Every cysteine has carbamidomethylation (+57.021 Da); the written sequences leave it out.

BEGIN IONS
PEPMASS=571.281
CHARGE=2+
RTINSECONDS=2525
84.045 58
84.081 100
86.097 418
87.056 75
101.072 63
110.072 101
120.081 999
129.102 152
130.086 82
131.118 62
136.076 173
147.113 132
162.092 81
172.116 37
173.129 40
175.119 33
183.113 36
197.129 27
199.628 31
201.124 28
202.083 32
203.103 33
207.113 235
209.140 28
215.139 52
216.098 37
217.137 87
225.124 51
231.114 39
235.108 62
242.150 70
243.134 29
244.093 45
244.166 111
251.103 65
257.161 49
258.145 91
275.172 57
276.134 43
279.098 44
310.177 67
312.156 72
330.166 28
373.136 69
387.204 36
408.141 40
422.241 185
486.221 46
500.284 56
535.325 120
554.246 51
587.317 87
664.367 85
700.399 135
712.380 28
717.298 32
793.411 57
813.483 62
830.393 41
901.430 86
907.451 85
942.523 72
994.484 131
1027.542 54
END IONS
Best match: FSNEELFQK, very strong
Modified residues: none
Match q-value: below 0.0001
Measured neutral mass: 1140.547 Da
Residues whose order the peaks leave open: none
Peak labels: y1 147.113 | y2 275.172 | y3 422.241 | y4 535.325 | y5 664.367 | y6 793.411 | y7 907.451 | y8 994.484 | b2 235.108 | y1-H2O 129.102 | y1-NH3 130.086 | y2-H2O 257.161 | y2-NH3 258.145 | a2 207.113 | internal SN 202.083 | internal EL-CO 215.139 | internal NE-CO 216.098 | internal EL-H2O 225.124 | internal EL 243.134 | internal NE 244.093 | internal FQ 276.134 | internal NEE 373.136 | internal NEEL 486.221 | Imm-E-H2O 84.045 | Imm-K-NH3 84.081 | Imm-L/I 86.097 | Imm-N 87.056 | Imm-Q 101.072 | Imm-F 120.081
Likely interfering peptide: VTEILSPVER, 2+, precursor 571.83. Ions: y1 175.119 | b2 201.124 | b3 330.166 | y4 500.284 | y5 587.317 | y6 700.399 | y7 813.483 | y8 942.523

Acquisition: Recorded for this sample: organism: Treponema phagedenis; material: cell pellet. For digestion, trypsin was used. Which instrument? Q Exactive.